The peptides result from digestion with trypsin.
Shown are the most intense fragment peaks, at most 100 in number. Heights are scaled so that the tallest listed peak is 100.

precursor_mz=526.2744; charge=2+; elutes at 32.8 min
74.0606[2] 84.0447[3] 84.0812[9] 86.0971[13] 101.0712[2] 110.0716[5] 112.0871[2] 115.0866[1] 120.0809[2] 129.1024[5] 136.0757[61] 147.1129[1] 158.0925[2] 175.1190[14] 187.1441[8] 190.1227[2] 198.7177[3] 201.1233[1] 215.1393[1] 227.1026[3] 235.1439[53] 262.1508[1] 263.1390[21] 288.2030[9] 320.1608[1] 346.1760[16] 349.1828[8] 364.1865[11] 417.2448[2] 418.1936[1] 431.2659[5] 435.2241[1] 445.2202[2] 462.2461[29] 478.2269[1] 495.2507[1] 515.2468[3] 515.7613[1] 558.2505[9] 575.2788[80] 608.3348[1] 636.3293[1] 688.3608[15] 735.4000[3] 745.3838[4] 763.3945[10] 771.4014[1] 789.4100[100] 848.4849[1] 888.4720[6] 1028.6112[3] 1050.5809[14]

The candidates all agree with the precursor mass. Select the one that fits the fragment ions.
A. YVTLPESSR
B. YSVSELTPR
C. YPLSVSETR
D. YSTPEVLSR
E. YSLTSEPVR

A, sequence YVTLPESSR. For the b and y ions, the match counts are 10 for A, 2 for B, 2 for C, 3 for D and 4 for E.

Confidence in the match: secure
Peaks accounted for:
789.41  y7
575.28  y5
136.08  immonium Y
235.14  a2
263.14  b2
346.18  b3-18
688.36  y6
175.12  y1
86.10  immonium L/I
364.19  b3
558.25  y5-17
349.18  y3
187.14  int. TL-28
888.47  y8
227.10  int. PE
84.04  immonium E-18
158.09  y1-17
112.09  immonium R-17
74.06  immonium T
215.14  int. TL
771.40  y7-18
478.23  y4
201.12  int. VT
262.15  y2